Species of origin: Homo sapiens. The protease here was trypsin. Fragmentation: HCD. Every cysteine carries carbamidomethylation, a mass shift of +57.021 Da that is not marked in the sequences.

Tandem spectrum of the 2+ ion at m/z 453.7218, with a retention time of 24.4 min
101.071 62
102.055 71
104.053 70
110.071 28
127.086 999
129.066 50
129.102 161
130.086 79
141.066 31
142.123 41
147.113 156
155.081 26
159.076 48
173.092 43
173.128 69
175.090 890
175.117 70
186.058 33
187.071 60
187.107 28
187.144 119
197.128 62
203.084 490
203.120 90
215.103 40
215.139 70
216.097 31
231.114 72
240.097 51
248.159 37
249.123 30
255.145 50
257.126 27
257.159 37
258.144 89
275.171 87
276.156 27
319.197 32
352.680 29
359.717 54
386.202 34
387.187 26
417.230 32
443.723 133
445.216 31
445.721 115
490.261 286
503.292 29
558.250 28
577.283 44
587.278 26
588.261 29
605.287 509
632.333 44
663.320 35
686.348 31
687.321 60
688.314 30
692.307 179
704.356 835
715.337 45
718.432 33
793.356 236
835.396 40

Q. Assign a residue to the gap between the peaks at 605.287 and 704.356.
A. Subtraction gives 99.069, which matches the residue mass of valine (V) (99.068).

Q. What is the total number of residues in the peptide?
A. 8 residues long.

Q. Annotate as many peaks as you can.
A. 175.090 a2 | 704.356 y6 | 605.287 y5 | 203.084 b2 | 490.261 y4 | 129.102 y1-H2O | 147.113 y1 | 203.120 int. MV-CO | 258.144 y2-NH3 | 275.171 y2 | 130.086 y1-NH3 | 231.114 int. MV | 104.053 M immonium | 101.071 Q immonium | 215.103 int. VD | 835.396 y7 | 257.159 y2-H2O | 386.202 y3-NH3 | 686.348 y6-H2O | 216.097 int. SQ | 352.680 y6++ | 588.261 y5-NH3 | 187.107 int. VD-CO | 257.126 int. QQ | 587.278 y5-H2O

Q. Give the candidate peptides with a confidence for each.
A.
* AMVDSQQK (prob. 0.99)

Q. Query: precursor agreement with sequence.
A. Against the calculated m/z of 453.7211, the error is +1.5 ppm.

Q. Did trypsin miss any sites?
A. Count: 0.

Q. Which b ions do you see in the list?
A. b2.

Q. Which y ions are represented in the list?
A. y1, y2, y4, y5, y6 and y7.